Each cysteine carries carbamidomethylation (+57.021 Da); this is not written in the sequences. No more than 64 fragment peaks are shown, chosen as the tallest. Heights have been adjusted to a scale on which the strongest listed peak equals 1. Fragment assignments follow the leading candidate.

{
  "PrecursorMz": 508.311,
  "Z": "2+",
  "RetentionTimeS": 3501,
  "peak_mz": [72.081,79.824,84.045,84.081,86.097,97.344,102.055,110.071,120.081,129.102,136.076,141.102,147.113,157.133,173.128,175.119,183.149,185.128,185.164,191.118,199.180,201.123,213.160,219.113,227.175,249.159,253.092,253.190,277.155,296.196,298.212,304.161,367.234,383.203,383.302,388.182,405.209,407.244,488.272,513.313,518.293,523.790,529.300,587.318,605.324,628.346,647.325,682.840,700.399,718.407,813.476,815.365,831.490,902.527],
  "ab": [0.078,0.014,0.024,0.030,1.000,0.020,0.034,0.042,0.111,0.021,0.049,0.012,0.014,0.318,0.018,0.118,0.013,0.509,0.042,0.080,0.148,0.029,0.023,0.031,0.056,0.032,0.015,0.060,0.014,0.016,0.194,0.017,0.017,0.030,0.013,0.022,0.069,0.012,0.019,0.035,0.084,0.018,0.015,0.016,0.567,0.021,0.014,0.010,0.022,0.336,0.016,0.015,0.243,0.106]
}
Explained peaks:
  84.05 imm E-H2O
  86.10 imm L/I
  102.06 imm E
  157.13 a2
  173.13 int(LS-CO)
  175.12 y1
  185.13 b2
  199.18 int(LL-CO)
  201.12 int(LS)
  227.18 int(LL)
  298.21 b3
  304.16 y2
  388.18 y3-NH3
  405.21 y3
  407.24 y7-H2O++
  518.29 y4
  587.32 y5-H2O
  605.32 y5
  700.40 y6-H2O
  718.41 y6
  813.48 y7-H2O
  831.49 y7
  902.53 y8
Proposed peptides:
1. LALLSLTER (0.99)
Mods: none
Matched intensity: 81%
Order not shown by the fragments: none

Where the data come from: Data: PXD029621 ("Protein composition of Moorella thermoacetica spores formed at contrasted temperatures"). The sample analysed here came from Moorella thermoacetica ATCC 39073. The sample: strain: ATCC 39073; material: spores; treatment: sporulation at 55 °C; medium: meat liver agar; extract: total spore protein extract. The digestion used trypsin. Measured on Exactive Plus (HCD).